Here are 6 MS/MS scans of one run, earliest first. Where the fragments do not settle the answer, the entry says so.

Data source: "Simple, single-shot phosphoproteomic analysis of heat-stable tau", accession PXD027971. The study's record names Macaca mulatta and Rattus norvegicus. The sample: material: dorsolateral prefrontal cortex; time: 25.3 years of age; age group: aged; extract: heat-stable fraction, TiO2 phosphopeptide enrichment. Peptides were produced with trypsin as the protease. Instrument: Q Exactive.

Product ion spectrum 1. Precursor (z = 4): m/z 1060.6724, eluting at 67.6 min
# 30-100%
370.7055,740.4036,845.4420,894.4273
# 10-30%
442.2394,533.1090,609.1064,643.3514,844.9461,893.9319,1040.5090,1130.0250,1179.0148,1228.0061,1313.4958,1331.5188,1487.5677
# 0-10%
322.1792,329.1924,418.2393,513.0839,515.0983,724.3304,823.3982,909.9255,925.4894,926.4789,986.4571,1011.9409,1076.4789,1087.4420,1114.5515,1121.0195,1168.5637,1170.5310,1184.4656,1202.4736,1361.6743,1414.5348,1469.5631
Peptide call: EEVDEDRDVDESS(ph)PQDS(ph)PPS(ph)RVS(ph)PVQDGQPPQTAAR - more likely than not, 65%; else EEVDEDRDVDES(ph)SPQDS(ph)PPS(ph)RVS(ph)PVQDGQPPQTAAR - less likely, 10%; else EEVDEDRDVDES(ph)S(ph)PQDS(ph)PPSRVS(ph)PVQDGQPPQTAAR - less likely, 5%
Peak labels for the leading candidate: y6²⁺ 322.1792 | y7²⁺ 370.7055 | y4 418.2393 | y6 643.3514 | y7 740.4036 | y16-H3PO4²⁺ 844.9461 | y16²⁺ 893.9319 | y9 925.4894 | y10 1040.5090 | b9 1087.4420 | y11 1168.5637 | b10-H2O 1184.4656 | b10 1202.4736 | b11 1331.5188 | b13-H3PO4 1487.5677

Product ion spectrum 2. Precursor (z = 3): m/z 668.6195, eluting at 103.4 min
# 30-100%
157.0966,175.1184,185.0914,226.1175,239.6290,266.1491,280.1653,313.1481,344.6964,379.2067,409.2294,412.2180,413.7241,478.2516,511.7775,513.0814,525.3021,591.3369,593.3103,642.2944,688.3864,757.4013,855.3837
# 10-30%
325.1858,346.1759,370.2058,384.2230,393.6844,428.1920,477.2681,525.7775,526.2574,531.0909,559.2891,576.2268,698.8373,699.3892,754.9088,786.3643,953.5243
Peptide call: SPQVLYS(ph)PVS(ph)PLS(ph)PHR - highly likely, 85%; else SPQVLY(ph)SPVS(ph)PLS(ph)PHR - less likely, 10%
Modified residues: phosphorylation on S7, phosphorylation on S10 and phosphorylation on S13
Elemental formula: C80H129N22O32P3
Calculated mass: 2002.8356 Da
Intensity explained: 58%
Peak labels for the leading candidate: a2 157.0966 | y1 175.1184 | b2 185.0914 | int PQ 226.1175 | y4-H3PO4²⁺ 239.6290 | b3 313.1481 | int PQV 325.1858 | y6-H3PO4²⁺ 344.6964 | a4 384.2230 | y6²⁺ 393.6844 | y3 409.2294 | b4 412.2180 | y7-H3PO4²⁺ 428.1920 | y4-H3PO4 478.2516 | b5 525.3021 | y9-H3PO4²⁺ 526.2574 | y4 576.2268 | y5-H3PO4 591.3369 | y6-H3PO4 688.3864 | y6 786.3643 | y7-H3PO4 855.3837

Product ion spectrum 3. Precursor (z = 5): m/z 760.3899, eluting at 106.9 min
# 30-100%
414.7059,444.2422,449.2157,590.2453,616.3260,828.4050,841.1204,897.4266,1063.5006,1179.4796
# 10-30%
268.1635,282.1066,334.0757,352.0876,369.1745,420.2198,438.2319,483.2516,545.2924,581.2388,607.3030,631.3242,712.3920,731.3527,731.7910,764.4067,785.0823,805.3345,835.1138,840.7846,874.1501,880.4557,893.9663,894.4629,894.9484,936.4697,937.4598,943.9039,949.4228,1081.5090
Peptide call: KTPAKADPALLNNHSNLKPAPTAPAVPSS(ph)PDATPEAK with an M+1 precursor - about even, 50%
Peak labels: int PAV 268.1635 | int PSS(ph)-H2O 334.0757 | int PSS(ph) 352.0876 | y8²⁺ 414.7059 | int PAPTA 438.2319 | y4 444.2422 | y9-H3PO4²⁺ 449.2157 | int PAKAD 483.2516 | y5 545.2924 | y11-H2O²⁺ 581.2388 | y11²⁺ 590.2453 | y6 616.3260 | b7 712.3920 | y7 731.3527 | y8 828.4050 | y9-H3PO4 897.4266 | y11-H3PO4 1081.5090 | y11 1179.4796

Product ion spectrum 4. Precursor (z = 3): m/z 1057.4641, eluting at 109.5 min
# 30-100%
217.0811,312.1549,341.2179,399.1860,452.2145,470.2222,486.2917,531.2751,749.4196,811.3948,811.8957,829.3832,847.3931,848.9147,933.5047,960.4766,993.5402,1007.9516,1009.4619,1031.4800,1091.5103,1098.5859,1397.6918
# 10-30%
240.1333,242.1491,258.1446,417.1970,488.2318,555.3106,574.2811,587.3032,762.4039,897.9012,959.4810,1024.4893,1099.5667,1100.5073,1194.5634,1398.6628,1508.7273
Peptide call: DTISAVSGGKLS(ph)PSKS(ph)PSLS(ph)PSPPS(ph)PLEK - about even, 55%; else DTISAVSGGKLS(ph)PSKSPS(ph)LS(ph)PSPPS(ph)PLEK - less likely, 20%; else DTISAVSGGKLS(ph)PS(ph)KSPSLS(ph)PSPPS(ph)PLEK - less likely, 10%
Peak labels for the leading candidate: b2 217.0811 | y2-H2O 258.1446 | b3-H2O 312.1549 | b4-H2O 399.1860 | b4 417.1970 | b5-H2O 470.2222 | y4 486.2917 | b5 488.2318 | y5-H3PO4 555.3106 | b6 587.3032 | y7-H3PO4 749.4196 | y7-H2O 829.3832 | y7 847.3931 | y9-H3PO4 933.5047 | y9 1031.4800 | b12-H3PO4 1098.5859 | y10-H3PO4 1100.5073 | b15 1508.7273

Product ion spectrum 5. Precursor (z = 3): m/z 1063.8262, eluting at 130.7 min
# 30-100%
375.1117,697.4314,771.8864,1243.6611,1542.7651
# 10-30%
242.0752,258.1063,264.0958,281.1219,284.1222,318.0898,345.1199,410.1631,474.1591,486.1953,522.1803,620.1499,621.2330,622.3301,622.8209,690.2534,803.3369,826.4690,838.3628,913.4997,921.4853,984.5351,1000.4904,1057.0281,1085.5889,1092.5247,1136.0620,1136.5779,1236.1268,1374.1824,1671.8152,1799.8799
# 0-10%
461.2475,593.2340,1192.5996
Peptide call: SQM(ox)EFSISALSIQEPS(ph)N(deam)GTTASEPRPLSK - less likely, 35%; else S(ph)QM(ox)EFSISALSIQEPSNGTTASEPRPLSK with an M+1 precursor - less likely, 15%
Peak labels for the leading candidate: b3-H2O 345.1199 | b4-H2O 474.1591 | b5-H2O 621.2330 | y12²⁺ 622.3301 | y6 697.4314 | y7 826.4690 | y8 913.4997 | y9 984.5351 | y10 1085.5889 | y12 1243.6611

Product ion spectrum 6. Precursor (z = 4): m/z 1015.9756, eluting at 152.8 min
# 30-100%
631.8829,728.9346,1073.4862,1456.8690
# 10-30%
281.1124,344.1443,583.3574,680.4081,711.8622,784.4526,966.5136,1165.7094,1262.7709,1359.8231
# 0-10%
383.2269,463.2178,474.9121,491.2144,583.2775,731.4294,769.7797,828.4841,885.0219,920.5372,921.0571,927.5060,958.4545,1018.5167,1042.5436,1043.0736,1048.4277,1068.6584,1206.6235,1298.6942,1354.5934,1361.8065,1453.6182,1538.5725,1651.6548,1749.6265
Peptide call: VDEFPVRDDPS(ph)DVT(ph)DEDEALAQPPPPPKLPLPTFR with an M+1 precursor - highly likely, 90%
Modified residues: phosphorylation on S11 and phosphorylation on T14
Elemental formula: C175H269N43O64P2
Calculated mass: 4058.8592 Da
Intensity explained: 69%
Peak labels: b3 344.1443 | a4 463.2178 | b4 491.2144 | y10²⁺ 583.3574 | y11²⁺ 631.8829 | y12²⁺ 680.4081 | y13²⁺ 728.9346 | y14-NH3²⁺ 784.4526 | y15²⁺ 828.4841 | y16²⁺ 885.0219 | y17²⁺ 920.5372 | b8 958.4545 | y9 1068.6584 | b9 1073.4862 | y10 1165.7094 | y11 1262.7709 | b12-H3PO4 1354.5934 | y12 1359.8231 | y13 1456.8690